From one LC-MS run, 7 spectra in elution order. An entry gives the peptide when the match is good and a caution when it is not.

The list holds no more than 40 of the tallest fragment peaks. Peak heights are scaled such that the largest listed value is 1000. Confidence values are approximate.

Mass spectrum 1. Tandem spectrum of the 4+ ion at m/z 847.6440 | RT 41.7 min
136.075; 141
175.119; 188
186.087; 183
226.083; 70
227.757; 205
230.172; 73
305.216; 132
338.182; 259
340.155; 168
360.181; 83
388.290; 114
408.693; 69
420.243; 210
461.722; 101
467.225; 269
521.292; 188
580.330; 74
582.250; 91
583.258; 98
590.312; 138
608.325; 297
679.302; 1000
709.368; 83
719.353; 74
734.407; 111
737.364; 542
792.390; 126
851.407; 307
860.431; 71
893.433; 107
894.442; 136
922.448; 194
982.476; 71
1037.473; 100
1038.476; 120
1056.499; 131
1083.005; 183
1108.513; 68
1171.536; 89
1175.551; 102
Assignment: [TMTpro]-DTSENADGQSDENK[TMTpro]DDYTIPDEYR picked at isotope +2 (likely); alternatively [TMTpro]-DTSENADGQSDEN[Deamidated]K[TMTpro]DDYTIPDEYR picked at isotope +1 (unlikely)
From protein: Matrin-3 (MATR3, P43243); Residues: 757-780
Fragment assignments (top candidate):
136.075	imm Y
175.119	y1
186.087	int. NA
305.216	cleaved tag
338.182	y2
340.155	y5^2+
420.243	b1
467.225	y3
521.292	b2
580.330	a3
582.250	y4
583.258	y4 isotope
590.312	b3-H2O
608.325	b3
679.302	y5
709.368	a4
719.353	b4-H2O
737.364	b4
792.390	y6
851.407	b5
893.433	y7
894.442	y7 isotope
922.448	b6
1037.473	b7
1038.476	y8-H2O
1056.499	y8
1171.536	y9

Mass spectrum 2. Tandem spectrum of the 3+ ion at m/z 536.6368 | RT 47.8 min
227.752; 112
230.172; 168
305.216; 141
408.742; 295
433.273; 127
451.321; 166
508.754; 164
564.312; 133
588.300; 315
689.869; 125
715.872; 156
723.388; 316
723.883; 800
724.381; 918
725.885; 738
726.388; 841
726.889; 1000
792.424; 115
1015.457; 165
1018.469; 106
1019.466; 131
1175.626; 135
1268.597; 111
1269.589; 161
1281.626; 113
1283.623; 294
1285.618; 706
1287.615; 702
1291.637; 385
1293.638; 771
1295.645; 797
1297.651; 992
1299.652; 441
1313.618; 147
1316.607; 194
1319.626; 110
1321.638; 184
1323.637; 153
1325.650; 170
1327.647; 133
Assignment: [TMTpro]-QMVETELK[TMTpro], carrying a sodium ion in place of a proton (+21.982 Da) at an undetermined site (unlikely)
Fragment assignments:
305.216	cleaved tag
408.742	y4^2+
433.273	b1
451.321	y1
564.312	b2
792.424	b4
1175.626	y7

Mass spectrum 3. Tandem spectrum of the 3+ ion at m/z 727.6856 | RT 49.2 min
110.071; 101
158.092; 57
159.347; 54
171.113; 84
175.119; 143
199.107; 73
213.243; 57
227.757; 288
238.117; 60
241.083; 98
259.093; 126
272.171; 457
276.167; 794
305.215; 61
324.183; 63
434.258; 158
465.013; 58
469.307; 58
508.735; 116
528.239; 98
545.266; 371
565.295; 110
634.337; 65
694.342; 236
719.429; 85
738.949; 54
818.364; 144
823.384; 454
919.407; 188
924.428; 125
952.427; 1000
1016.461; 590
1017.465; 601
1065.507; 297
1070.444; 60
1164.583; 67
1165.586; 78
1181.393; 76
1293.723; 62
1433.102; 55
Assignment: [TMTpro]-EMEEELVPTGSEPGDTR picked at isotope +1 (confident)
Chemical formula: C84[13C]7H147N21[15N]2O36S; From protein: 182 kDa tankyrase-1-binding protein (TNKS1BP1, Q9C0C2); Residues: 19-35; Order not shown by the fragments: G10-E12, P13-D15
Fragment assignments:
158.092	y1-NH3
171.113	int. PT-CO
175.119	y1
199.107	int. PT
241.083	int. EE-H2O
259.093	int. EE
276.167	y2
305.215	cleaved tag
434.258	b1
508.735	y10^2+
528.239	y5-NH3
545.266	y5
565.295	b2
694.342	b3
818.364	y8
823.384	b4
919.407	y9
924.428	a5
952.427	b5
1016.461	y10
1017.465	y10 isotope
1065.507	b6
1164.583	b7
1165.586	b7 isotope

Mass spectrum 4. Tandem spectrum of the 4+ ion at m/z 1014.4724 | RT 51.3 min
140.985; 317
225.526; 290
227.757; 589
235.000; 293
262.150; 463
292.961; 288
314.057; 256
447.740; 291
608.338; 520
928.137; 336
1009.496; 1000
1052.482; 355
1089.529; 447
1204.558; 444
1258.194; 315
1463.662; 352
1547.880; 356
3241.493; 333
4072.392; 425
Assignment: [TMTpro]-MATSQADIETDPGISEPDGATAQTSADGSQAQNLESR picked at isotope +1 (possible)
Fragment assignments:
262.150	y2
608.338	b3
1009.496	b7
1052.482	y21^2+
1089.529	y10
1204.558	y11
1463.662	y14

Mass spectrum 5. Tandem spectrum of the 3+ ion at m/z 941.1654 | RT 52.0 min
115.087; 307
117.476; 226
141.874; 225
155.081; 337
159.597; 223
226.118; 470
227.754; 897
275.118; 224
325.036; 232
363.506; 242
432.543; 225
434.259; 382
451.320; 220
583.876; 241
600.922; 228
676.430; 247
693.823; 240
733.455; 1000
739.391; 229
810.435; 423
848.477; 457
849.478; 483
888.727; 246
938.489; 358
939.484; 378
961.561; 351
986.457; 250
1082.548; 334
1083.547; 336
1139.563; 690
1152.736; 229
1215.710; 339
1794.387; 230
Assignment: [TMTpro]-EFTGAQSGGPQQNPGVLDGPQK[TMTpro] picked at isotope +1 (confident)
Chemical formula: C110[13C]14H196N30[15N]4O40; From protein: B-cell CLL/lymphoma 9 protein (BCL9, O00512); Residues: 379-400; Order not shown by the fragments: F2-G4, S7-G8, P10-V16, P20-Q21
Fragment assignments:
155.081	int. GP
226.118	int. PQ
434.259	b1
451.320	y1
676.430	y3
733.455	y4
739.391	b4
810.435	b5
848.477	y5
849.478	y5 isotope
938.489	b6
939.484	b6 isotope
961.561	y6
1082.548	b8
1083.547	b8 isotope
1139.563	b9

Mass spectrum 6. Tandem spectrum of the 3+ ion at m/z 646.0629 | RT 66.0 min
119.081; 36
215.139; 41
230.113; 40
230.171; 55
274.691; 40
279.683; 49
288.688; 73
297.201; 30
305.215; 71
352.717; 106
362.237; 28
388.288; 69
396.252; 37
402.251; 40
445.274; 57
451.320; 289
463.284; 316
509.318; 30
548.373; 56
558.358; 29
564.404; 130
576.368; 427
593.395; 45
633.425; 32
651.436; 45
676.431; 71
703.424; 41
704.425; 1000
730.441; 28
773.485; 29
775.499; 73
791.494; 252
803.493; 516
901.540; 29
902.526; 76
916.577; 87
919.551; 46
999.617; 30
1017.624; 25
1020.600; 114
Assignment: [TMTpro]-GTIQVITQGT[Dehydrated]SLK[TMTpro] (probable)
Chemical formula: C74[13C]14H152N18[15N]4O25; From protein: D-3-phosphoglycerate dehydrogenase (PHGDH, O43175); Residues: 352-364; Order not shown by the fragments: G9-T10
Fragment assignments:
215.139	int. TI
230.113	int. TQ
305.215	cleaved tag
362.237	b1
396.252	y5^2+
445.274	b2-H2O
451.320	y1
463.284	b2
548.373	a3
558.358	b3-H2O
564.404	y2
576.368	b3
633.425	y3-H2O
651.436	y3
676.431	a4
704.425	b4
773.485	y5-H2O
775.499	a5
791.494	y5
803.493	b5
901.540	y6-H2O
902.526	y6-NH3
916.577	b6
919.551	y6
999.617	b7-H2O
1017.624	b7
1020.600	y7

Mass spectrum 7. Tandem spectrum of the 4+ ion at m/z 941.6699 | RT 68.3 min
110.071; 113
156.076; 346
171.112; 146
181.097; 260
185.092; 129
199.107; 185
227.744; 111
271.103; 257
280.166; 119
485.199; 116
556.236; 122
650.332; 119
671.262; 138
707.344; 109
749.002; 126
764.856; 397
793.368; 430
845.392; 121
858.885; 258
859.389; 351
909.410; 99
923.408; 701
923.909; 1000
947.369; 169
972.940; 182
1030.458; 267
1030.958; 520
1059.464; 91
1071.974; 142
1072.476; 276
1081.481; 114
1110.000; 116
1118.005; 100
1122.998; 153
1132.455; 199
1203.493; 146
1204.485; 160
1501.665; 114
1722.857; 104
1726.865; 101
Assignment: [TMTpro]-TEDSIRDYEDGMEVDTTPTVAGQFEDADVDH picked at isotope +2 (confident)
Chemical formula: C151[13C]7H238N38[15N]2O64S; From protein: Methylosome subunit pICln (CLNS1A, P54105); Residues: 207-237; Order not shown by the fragments: T1-D3, S4-E9, T16-V20, G22-Q23, F24-E25, D28-V29
Fragment assignments:
110.071	imm H
156.076	y1
171.112	int. VA
181.097	int. TP-H2O
199.107	int. TP
271.103	y2
485.199	y4
556.236	y5
650.332	b3
671.262	y6
707.344	b9^2+
764.856	b10^2+
793.368	b11^2+
858.885	b12^2+
859.389	b12^2+ isotope
923.408	b13^2+
923.909	b13^2+ isotope
947.369	y8
972.940	b14^2+
1030.458	b15^2+
1030.958	b15^2+ isotope
1071.974	b16-H2O^2+
1072.476	b16-NH3^2+
1122.998	b17-NH3^2+
1132.455	y10
1203.493	y11

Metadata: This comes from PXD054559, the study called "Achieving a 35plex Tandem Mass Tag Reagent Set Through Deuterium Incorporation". Biological source: Homo sapiens. Recorded for this sample: material: cells. Enzymatic digestion was performed using trypsin. MS2 fragmentation method: HCD.